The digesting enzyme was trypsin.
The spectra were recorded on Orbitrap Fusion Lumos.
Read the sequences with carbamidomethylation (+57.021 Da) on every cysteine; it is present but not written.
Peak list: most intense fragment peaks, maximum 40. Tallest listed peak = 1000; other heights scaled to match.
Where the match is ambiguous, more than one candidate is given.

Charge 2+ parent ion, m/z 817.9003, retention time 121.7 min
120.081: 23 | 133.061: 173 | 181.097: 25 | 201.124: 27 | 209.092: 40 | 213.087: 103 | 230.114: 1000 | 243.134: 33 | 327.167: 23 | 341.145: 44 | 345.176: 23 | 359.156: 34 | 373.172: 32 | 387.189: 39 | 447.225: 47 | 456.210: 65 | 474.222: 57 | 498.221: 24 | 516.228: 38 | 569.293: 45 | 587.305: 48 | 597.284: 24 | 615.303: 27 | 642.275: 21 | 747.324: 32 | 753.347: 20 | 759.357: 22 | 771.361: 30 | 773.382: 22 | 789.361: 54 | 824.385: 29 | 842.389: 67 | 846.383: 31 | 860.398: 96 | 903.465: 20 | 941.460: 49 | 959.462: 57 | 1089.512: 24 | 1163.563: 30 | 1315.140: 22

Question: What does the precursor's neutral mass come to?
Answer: It is 1633.786 Da, since (m/z − 1.00728) × 2 gives that value.

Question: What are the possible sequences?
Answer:
#1 SGSIELSDAVFGIEPN (high)

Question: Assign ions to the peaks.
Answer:
133.061: y1+
230.114: y2+
359.156: y3+
345.176: b4+
474.222: b5+
587.305: b6+
789.361: b8+
860.398: b9+
959.462: b10+
1163.563: b12+
213.087: y2-NH3+
341.145: y3-H2O+
327.167: b4-H2O+
456.210: b5-H2O+
569.293: b6-H2O+
842.389: b9-H2O+
941.460: b10-H2O+
201.124: internal-SI
243.134: internal-IE
373.172: internal-SDAV
387.189: internal-GSIE
447.225: internal-FGIE
120.081: immonium F

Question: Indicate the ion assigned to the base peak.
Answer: m/z 230.114 is due to y2+, that is, the last 2 residues (PN), charge 1+.

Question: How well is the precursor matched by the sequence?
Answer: The calculated value is m/z 817.8990, and the resulting error is +1.5 ppm.

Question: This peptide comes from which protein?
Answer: Large ribosomal subunit protein uL4 (rplD, P61058), residues 14 to 29.

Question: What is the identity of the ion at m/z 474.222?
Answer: m/z 474.222 is labelled b5+, which refers to the first 5 residues (SGSIE), charge 1+.